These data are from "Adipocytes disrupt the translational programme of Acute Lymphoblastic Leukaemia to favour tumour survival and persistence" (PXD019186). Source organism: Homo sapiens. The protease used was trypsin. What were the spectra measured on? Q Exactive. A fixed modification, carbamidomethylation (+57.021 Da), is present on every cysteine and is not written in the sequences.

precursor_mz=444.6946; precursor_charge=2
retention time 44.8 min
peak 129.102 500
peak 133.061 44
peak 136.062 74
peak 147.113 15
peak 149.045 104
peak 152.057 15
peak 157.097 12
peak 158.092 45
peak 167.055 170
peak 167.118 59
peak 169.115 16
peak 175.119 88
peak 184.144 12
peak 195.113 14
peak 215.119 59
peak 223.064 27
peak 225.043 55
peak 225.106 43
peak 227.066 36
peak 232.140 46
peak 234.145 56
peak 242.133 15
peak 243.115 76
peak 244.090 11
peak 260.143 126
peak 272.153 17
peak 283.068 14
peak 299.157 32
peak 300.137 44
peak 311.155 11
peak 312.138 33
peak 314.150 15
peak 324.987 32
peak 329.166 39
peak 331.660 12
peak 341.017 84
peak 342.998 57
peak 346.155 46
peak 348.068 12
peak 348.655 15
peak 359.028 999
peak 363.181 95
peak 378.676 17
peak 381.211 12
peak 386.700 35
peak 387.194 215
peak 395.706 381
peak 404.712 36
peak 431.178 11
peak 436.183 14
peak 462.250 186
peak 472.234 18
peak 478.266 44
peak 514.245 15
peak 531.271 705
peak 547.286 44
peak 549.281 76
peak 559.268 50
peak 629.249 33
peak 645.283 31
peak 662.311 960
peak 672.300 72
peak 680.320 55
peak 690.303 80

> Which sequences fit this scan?
KMS[Phospho]VMGR (0.99)

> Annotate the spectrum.
y1 +R: 175.119
y2 +G: 232.140
y3 +M: 363.181
y4 +V: 462.250
y5 +S[Phospho]: 629.249
b2 +KM: 260.143
y1-NH3: 158.092
y3-NH3: 346.155
y5-H3PO4: 531.271
y6-H3PO4: 662.311
y6-H3PO4^2+: 331.660
b2-H2O: 242.133
b2-NH3: 243.115
b3-H3PO4: 329.166
b5-H3PO4: 559.268
parent-H3PO4^2+: 395.706
parent-NH3^2+: 436.183

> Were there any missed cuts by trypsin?
1: after K1.